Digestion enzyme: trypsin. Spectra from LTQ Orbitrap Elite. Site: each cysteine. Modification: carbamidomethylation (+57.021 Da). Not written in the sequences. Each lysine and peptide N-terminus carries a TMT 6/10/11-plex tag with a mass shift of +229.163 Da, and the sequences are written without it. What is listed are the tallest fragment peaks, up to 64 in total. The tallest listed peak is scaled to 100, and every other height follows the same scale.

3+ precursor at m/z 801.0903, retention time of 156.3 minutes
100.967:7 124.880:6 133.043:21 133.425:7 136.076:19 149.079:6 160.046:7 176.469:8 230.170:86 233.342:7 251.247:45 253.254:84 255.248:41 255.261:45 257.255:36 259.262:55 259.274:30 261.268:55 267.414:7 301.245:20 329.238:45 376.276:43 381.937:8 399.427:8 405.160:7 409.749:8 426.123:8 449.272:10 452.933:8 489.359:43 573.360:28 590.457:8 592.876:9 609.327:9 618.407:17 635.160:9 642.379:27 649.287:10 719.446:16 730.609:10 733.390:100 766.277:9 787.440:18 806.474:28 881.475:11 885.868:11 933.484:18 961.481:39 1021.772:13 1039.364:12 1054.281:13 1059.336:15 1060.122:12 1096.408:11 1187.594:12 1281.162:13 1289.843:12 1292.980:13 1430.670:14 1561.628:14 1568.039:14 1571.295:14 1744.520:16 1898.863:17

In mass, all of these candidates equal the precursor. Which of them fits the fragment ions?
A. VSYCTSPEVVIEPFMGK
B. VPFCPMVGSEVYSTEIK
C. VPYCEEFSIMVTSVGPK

Candidate B. b and y ions matched to peaks: 2 for A, 9 for B and 2 for C.

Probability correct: 99%
Peak assignments:
mz,ion
376.276,y(1)
489.359,y(2)
618.407,y(3)
719.446,y(4)
806.474,y(5)
329.238,b(1)
573.360,b(3)
733.390,b(4)
961.481,b(6)
301.245,a(1)
933.484,a(6)
405.160,int PFC
133.043,C(cam) immonium
136.076,Y immonium
230.170,whole tag